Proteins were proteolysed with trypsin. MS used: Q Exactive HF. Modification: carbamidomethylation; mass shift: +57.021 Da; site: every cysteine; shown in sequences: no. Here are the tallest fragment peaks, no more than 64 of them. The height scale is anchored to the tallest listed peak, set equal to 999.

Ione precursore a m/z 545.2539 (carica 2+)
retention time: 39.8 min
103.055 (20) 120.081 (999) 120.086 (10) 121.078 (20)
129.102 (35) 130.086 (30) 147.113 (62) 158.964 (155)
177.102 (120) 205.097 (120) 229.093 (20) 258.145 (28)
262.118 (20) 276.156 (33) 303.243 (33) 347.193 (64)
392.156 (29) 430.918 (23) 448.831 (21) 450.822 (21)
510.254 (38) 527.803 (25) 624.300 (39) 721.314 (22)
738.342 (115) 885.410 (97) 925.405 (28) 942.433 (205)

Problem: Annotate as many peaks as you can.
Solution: {"y1": 147.113, "y2": 276.156, "y3": 347.193, "y4": 510.254, "y5": 624.300, "y6": 738.342, "y7": 885.410, "y8": 942.433, "b2": 205.097, "y1-H2O": 129.102, "y1-NH3": 130.086, "y2-H2O": 258.145, "y6-NH3": 721.314, "y8-NH3": 925.405, "a2": 177.102, "int. NN": 229.093, "int. FN": 262.118, "int. NNY": 392.156, "imm(F)": 120.081}

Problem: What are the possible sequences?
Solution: FGFNNYAEK
Reliability: confident